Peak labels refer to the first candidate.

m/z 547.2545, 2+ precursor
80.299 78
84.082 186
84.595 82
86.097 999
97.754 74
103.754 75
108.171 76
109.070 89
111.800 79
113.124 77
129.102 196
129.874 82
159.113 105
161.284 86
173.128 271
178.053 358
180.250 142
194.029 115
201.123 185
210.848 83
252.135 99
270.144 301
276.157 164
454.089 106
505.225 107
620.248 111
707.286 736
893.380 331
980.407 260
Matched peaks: L/I immonium = 86.097, y6 = 707.286, y8 = 893.380, b3-H2O = 270.144, a2 = 173.128, y9 = 980.407, y1-H2O = 129.102, K-NH3 immonium = 84.082, b2 = 201.123, y2 = 276.157, y5 = 620.248, y4 = 505.225
Peptide candidates:
1. LSSVSN[Deamidated]NDEK	high, 90%
2. LSSVSNN[Deamidated]DEK	very low, 10%
Intensity explained: 68%
Cleavages seen: 6 of 9
Protein match: Uncharacterized protein (SAMN05444388_101867, A0A1M5HHU3)
Species: Flavobacterium johnsoniae

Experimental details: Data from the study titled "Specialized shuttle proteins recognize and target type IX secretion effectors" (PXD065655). Sample origin: Flavobacterium johnsoniae. The protease used was trypsin. Run on Q Exactive Plus. Fragments with a clear isotope pattern were recalculated as singly charged ions.